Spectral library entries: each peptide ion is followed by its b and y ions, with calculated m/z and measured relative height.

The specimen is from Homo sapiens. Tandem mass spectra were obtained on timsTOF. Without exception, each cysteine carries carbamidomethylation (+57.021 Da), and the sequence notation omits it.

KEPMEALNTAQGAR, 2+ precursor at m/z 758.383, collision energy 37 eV
[303.178,100] <y3>
[258.145,92] <b2>
[1258.621,87] <y12>
[901.485,83] <y9>
[717.364,75] <y7>
[603.321,65] <y6>
[830.448,53] <y8>
[686.318,49] <b6>
[913.445,48] <b8>
[1161.568,42] <y11>

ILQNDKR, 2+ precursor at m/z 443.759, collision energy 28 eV
[660.342,100] <y5>
[303.214,40] <y2>
[773.426,32] <y6>
[418.241,31] <y3>
[532.284,30] <y4>

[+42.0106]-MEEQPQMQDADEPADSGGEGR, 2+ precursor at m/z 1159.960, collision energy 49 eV
[845.375,100] <y9>
[303.101,90] <b2>
[418.204,73] <y4>
[1044.412,72] <b8>
[560.202,53] <b4>
[1089.444,50] <y11>
[677.285,49] <y7>
[432.144,42] <b3>
[785.313,20] <b6>
[916.354,9] <b7>
[475.226,8] <y5>

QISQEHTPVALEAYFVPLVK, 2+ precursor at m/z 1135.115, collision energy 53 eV
[456.318,100] <y4>
[457.241,54] <b4>
[1445.840,39] <y13>
[824.390,36] <b7>
[1204.632,35] <b11>
[1249.719,19] <y11>

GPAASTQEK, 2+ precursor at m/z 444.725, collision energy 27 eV
[663.331,100] <y6>
[592.294,85] <y5>
[226.119,53] <b3>
[734.368,52] <y7>
[505.262,51] <y4>
[404.214,23] <y3>
[742.337,16] <b8>

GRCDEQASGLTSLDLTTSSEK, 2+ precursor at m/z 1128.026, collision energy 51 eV
[765.399,100] <y7>
[652.315,62] <y6>
[551.267,55] <y5>
[618.230,49] <b5>
[1490.654,25] <b14>
[1175.511,21] <b11>
[450.219,20] <y4>
[489.187,17] <b4>

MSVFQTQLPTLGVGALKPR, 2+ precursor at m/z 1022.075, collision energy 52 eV
[1108.684,100] <y11>
[694.323,52] <b6>
[318.148,49] <b3>
[935.466,49] <b8>
[797.499,48] <y8>
[822.381,45] <b7>
[272.172,42] <y2>
[584.388,37] <y5>
[1349.826,34] <y13>
[641.409,30] <y6>
[740.478,29] <y7>
[593.275,23] <b5>
[465.217,22] <b4>
[1221.768,17] <y12>